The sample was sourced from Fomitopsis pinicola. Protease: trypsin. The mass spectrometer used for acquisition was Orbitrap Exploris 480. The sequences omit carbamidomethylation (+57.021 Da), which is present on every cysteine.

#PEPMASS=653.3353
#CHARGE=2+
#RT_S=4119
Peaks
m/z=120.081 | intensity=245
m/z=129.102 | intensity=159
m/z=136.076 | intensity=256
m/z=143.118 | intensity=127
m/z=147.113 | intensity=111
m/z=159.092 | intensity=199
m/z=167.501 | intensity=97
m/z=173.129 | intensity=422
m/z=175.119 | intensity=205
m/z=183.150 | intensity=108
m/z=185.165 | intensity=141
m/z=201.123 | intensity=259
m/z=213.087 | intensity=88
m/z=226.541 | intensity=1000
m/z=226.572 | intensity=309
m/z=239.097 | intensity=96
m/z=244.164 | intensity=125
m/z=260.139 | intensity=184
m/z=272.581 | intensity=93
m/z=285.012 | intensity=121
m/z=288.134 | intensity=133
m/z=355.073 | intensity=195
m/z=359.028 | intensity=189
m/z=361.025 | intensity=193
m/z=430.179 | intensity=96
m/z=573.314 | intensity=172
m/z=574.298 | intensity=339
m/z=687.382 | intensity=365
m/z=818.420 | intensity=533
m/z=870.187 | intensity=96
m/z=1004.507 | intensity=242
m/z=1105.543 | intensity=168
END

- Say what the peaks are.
  159.092 = imm. W, 173.129 = a2, 175.119 = y1, 201.123 = b2, 574.298 = y5, 687.382 = y6, 818.420 = y7, 1004.507 = y8, 1105.543 = y9

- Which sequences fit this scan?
  #1 SLTWMIAQEAR (0.99)